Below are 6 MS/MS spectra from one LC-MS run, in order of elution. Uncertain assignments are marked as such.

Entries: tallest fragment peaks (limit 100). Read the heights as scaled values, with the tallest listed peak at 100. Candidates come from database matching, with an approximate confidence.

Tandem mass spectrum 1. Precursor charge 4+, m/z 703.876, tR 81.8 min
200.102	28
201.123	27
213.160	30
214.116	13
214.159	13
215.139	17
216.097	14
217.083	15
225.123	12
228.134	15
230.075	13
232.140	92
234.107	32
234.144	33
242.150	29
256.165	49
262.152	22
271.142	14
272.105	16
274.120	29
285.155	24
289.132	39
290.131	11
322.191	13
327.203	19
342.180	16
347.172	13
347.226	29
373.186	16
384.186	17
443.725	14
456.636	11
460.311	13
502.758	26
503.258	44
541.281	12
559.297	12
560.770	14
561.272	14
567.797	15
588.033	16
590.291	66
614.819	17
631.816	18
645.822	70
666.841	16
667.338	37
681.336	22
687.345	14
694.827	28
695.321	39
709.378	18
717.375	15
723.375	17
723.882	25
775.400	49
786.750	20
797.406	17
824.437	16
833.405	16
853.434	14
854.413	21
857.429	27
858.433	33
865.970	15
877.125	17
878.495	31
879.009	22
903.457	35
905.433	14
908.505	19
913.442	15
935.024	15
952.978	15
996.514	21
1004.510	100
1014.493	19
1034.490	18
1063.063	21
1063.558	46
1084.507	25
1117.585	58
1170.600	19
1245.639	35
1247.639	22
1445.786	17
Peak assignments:
232.140: y(2)
347.172: y(3)
503.258: y(5)
590.291: y(6)
723.882: y(13)(2+)
865.970: y(16)(2+)
786.750: y(22)(3+)
256.165: b(3)
327.203: b(4)
443.725: y(8)-18(2+)
614.819: y(11)-18(2+)
1170.600: y(22)-18(2+)
271.142: internal AAQ
285.155: internal LNG
342.180: internal AAAQ
Best match: LAAAQAEGEKLNGLTVQITQK(cm)SGVDGR [very low, 35%]
Observed mass: 2811.475 Da

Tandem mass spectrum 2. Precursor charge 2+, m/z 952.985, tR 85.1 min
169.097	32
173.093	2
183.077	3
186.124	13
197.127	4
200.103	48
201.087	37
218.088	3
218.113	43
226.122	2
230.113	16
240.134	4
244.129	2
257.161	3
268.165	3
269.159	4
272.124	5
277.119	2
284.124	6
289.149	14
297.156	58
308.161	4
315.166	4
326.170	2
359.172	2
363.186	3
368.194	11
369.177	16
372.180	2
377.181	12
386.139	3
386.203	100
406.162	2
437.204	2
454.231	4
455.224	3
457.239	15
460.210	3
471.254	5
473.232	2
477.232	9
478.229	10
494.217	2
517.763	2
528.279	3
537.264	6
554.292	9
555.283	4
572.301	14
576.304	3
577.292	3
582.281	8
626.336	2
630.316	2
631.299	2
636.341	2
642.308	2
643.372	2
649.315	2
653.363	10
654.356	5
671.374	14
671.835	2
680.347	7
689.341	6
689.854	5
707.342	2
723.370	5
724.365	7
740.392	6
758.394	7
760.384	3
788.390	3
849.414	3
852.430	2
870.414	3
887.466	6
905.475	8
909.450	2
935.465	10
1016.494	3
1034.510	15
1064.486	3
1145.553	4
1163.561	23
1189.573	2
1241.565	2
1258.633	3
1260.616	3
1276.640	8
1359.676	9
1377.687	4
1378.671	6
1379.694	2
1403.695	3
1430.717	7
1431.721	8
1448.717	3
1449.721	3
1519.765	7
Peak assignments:
218.113: y(2)
289.149: y(3)
386.203: y(4)
457.239: y(5)
528.279: y(6)
471.254: b(4)
572.301: b(5)
671.374: b(6)
758.394: b(7)
905.475: b(8)
1034.510: b(9)
517.763: b(9)(2+)
1163.561: b(10)
582.281: b(10)(2+)
1276.640: b(11)
1377.687: b(12)
689.341: b(12)(2+)
1448.717: b(13)
1519.765: b(14)
760.384: b(14)(2+)
200.103: y(2)-18
201.087: y(2)-17
272.124: y(3)-17
368.194: y(4)-18
369.177: y(4)-17
454.231: b(4)-17
554.292: b(5)-18
555.283: b(5)-17
653.363: b(6)-18
654.356: b(6)-17
740.392: b(7)-18
887.466: b(8)-18
1016.494: b(9)-18
1145.553: b(10)-18
1258.633: b(11)-18
630.316: b(11)-17(2+)
1359.676: b(12)-18
680.347: b(12)-18(2+)
1430.717: b(13)-18
1431.721: b(13)-17
643.372: a(6)
169.097: internal AP
173.093: internal TA
240.134: internal AAP
244.129: internal TAA
277.119: internal FE
297.156: internal PAQ
406.162: internal FEE
473.232: internal ADK(cam)T
1449.721: b(13) iso1
Best match: VADK(cam)TVSFEELTAAPAQA [low, 50%]; alternatively (cam)-VADKTVSFEELTAAPAQA [very low, 20%]
Observed mass: 1903.955 Da

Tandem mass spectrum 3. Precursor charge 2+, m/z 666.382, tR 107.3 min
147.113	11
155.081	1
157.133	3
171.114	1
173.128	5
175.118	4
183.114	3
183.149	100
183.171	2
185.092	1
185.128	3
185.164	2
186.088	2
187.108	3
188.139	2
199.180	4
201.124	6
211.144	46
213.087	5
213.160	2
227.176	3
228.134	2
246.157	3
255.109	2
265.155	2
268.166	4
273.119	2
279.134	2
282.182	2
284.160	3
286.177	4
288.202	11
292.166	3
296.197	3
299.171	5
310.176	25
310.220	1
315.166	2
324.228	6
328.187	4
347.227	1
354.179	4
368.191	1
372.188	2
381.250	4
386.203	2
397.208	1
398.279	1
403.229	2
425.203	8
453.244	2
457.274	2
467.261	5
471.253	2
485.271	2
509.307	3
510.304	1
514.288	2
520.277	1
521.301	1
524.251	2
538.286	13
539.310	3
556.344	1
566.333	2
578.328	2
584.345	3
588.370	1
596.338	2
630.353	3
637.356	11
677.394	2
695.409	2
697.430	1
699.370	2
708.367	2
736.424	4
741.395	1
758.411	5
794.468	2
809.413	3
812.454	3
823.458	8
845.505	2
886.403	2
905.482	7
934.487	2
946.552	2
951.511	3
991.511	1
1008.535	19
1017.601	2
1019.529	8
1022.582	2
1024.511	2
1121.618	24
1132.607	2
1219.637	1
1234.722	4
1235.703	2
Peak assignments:
147.113: y(1)
310.176: y(2)
425.203: y(3)
538.286: y(4)
637.356: y(5)
736.424: y(6)
823.458: y(7)
951.511: y(8)
1008.535: y(9)
1121.618: y(10)
211.144: b(2)
324.228: b(3)
381.250: b(4)
509.307: b(5)
596.338: b(6)
695.409: b(7)
1022.582: b(10)
292.166: y(2)-18
520.277: y(4)-18
403.229: y(7)-18(2+)
934.487: y(8)-17
991.511: y(9)-17
578.328: b(6)-18
677.394: b(7)-18
183.149: a(2)
171.114: internal LG
185.164: internal VL-28
186.088: internal GQ
187.108: internal SV
199.180: internal IL-28
213.160: internal VL
227.176: internal IL
255.109: internal GQS-18
268.166: internal SVV-18
273.119: internal GQS
286.177: internal SVV
299.171: internal LGQ
315.166: internal QSV
328.187: internal VLD
372.188: internal GQSV
386.203: internal LGQS
Best match: PILGQSVVLDYK [very high, 99%]
Modified residues: none
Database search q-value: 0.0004
Observed mass: 1330.749 Da

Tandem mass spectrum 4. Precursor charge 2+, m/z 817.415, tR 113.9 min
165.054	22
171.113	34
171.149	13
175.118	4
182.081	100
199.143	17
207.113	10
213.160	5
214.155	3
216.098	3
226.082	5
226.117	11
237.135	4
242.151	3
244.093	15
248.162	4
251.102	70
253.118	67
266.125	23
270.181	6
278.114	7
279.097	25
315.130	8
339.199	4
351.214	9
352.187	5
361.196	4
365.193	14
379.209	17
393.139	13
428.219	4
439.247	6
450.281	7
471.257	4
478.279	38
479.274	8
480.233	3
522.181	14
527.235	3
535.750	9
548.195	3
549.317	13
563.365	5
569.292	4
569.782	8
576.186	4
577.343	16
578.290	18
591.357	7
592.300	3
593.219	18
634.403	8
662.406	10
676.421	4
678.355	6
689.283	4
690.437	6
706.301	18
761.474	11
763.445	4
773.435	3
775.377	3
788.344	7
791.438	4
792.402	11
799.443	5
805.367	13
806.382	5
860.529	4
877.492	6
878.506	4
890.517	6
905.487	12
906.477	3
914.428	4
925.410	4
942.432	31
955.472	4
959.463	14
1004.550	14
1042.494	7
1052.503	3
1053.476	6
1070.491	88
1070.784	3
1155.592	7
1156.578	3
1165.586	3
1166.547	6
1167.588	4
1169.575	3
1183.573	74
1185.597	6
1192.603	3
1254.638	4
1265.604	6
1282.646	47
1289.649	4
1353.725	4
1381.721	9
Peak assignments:
182.081: y(1)
253.118: y(2)
352.187: y(3)
279.097: b(2)
393.139: b(3)
522.181: b(4)
593.219: b(5)
706.301: b(6)
805.367: b(7)
942.432: b(8)
1070.491: b(9)
535.750: b(9)(2+)
1183.573: b(10)
1282.646: b(11)
1381.721: b(12)
576.186: b(5)-17
689.283: b(6)-17
788.344: b(7)-17
925.410: b(8)-17
1053.476: b(9)-17
527.235: b(9)-17(2+)
1166.547: b(10)-17
1265.604: b(11)-17
251.102: a(2)
1042.494: a(9)
171.113: internal VA
171.149: internal VV-28
199.143: internal VV
213.160: internal LV
214.155: internal QI-28
216.098: internal NE-28
226.082: internal NE-18
237.135: internal VH
242.151: internal QI
244.093: internal NE
266.125: internal HQ
270.181: internal VVA
278.114: internal YN
315.130: internal NEA
365.193: internal VHQ
379.209: internal HQI
478.279: internal LVHQ
Best match: DYNEALVHQIVVAY [very high, 99%]
Modified residues: none
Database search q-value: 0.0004
Observed mass: 1632.815 Da

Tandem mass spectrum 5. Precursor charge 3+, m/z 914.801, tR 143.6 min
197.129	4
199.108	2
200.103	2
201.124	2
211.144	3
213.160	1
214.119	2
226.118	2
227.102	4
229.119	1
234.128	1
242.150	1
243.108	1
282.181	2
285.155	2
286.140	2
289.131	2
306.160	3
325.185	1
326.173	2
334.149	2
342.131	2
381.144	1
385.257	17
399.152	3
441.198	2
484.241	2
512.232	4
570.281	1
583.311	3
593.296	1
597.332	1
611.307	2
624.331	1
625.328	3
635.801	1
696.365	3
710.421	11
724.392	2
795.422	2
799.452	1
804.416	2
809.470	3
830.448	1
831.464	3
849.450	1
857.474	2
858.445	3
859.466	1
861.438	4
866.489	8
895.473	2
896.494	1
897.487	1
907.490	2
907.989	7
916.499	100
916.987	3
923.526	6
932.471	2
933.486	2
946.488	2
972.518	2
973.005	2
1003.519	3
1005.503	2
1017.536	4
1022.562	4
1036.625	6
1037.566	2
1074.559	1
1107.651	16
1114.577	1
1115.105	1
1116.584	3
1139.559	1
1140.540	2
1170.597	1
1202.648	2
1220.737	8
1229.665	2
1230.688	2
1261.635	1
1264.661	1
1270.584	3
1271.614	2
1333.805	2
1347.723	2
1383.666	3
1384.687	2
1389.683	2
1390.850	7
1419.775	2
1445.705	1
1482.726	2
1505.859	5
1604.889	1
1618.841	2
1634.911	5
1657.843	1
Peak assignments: none
Best match: unidentified
Observed mass: 2741.381 Da

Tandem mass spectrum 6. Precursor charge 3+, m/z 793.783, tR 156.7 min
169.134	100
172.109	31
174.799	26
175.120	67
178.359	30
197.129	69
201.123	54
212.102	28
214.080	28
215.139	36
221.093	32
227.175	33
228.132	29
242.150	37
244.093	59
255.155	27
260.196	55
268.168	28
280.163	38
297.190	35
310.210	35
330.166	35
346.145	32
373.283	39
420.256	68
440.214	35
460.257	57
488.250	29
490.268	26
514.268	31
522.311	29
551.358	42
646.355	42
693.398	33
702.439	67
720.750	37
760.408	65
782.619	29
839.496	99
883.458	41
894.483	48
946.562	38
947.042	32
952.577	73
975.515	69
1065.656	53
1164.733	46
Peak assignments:
260.196: y(2)
373.283: y(3)
702.439: y(6)
839.496: y(7)
420.256: y(7)(2+)
952.577: y(8)
1065.656: y(9)
1164.733: y(10)
946.562: y(18)(2+)
221.093: b(2)
488.250: b(5)
460.257: a(5)
212.102: internal GPG
228.132: internal GGI
242.150: internal GIA
268.168: internal PGI
330.166: internal SLE
Best match: YGPGIADDKGGIAVILHSLEILK [high, 90%]
Modified residues: none
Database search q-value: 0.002
Observed mass: 2378.327 Da

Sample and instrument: Sample origin: Cupriavidus metallidurans CH34. Sample details: medium: Tris-buffered mineral salt medium with sodium gluconate. Protein cleavage by trypsin. Data were collected with HCD fragmentation on Orbitrap Exploris 480.